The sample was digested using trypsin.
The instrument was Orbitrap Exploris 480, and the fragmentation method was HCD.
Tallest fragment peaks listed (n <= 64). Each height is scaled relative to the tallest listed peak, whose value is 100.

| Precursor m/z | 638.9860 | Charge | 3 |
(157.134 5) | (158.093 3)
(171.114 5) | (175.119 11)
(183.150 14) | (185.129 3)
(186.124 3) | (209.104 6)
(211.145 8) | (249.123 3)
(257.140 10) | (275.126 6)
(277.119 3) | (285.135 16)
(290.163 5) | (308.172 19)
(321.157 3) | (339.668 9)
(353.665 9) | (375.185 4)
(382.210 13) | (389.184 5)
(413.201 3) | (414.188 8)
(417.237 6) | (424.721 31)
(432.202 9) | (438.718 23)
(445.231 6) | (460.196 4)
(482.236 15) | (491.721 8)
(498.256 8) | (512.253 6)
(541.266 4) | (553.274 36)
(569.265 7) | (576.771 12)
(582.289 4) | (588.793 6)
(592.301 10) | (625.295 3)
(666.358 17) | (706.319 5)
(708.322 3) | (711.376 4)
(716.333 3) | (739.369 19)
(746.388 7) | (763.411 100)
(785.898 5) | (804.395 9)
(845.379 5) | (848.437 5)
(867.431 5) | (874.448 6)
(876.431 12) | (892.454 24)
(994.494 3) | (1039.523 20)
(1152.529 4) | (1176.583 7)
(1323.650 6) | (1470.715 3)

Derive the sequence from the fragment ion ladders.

The 3+ precursor ion, m/z 638.9860, has neutral mass 1913.936 Da.

We read the y series from the C-terminus, starting from water plus a proton (19.018):
y1 175.119: +156.101 = R
y? 482.236: +307.117 = a gap that fits C(+57.02) + F (order open)
y? 553.274: +71.038 = A
y? 666.358: +113.084 = L/I
y? 763.411: +97.053 = P
y? 892.454: +129.043 = E
y? 1039.523: +147.069 = F
y? 1176.583: +137.060 = H
y? 1323.650: +147.067 = F
y? 1470.715: +147.065 = F
Between the last y ion and the whole peptide (MH+): 444.23 = a gap (residues unknown)

b series, reading in from the N-terminus, initial value a proton (1.007):
b2 171.114: +170.107 = a gap that fits A + V, or G + L/I (order open)
b3 308.172: +137.058 = H
b4 445.231: +137.059 = H
b5 592.301: +147.070 = F
b6 739.369: +147.068 = F
b7 876.431: +137.062 = H

So far the sequence reads <gap 170.107>HHFFHFEPLA<gap 307.117>R, with masses in place of the unread parts. Leu and Ile weigh the same, so both are written L.

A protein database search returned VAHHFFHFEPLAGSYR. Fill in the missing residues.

170.107 = VA (calculated 170.106)
307.117 = GSY (calculated 307.117)
The whole peptide comes to 1913.933 Da, against 1913.936 measured.

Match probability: 99%
Marked peaks: 157.134 int. LA-CO | 158.093 y1-NH3+ | 171.114 b2+ | 175.119 y1+ | 183.150 int. PL-CO | 185.129 int. LA | 209.104 int. AH | 211.145 int. PL | 249.123 int. FE-CO | 257.140 int. HF-CO | 275.126 int. HH | 277.119 int. FE | 285.135 int. HF | 290.163 b3-H2O+ | 308.172 b3+ | 321.157 y2-NH3+ | 382.210 y7++ | 417.237 a4+ | 432.202 int. HFF | 438.718 b7++ | 445.231 b4+ | 482.236 y4+ | 512.253 b8++ | 553.274 y5+ | 569.265 int. HHFF | 576.771 b9++ | 582.289 y14+++ | 588.793 y10++ | 592.301 b5+ | 625.295 b10++ | 666.358 y6+ | 711.376 a6+ | 739.369 b6+ | 746.388 y7-NH3+ | 763.411 y7+ | 804.395 y13++ | 848.437 a7+ | 874.448 y8-H2O+ | 876.431 b7+ | 892.454 y8+ | 1039.523 y9+ | 1176.583 y10+ | 1323.650 y11+ | 1470.715 y12+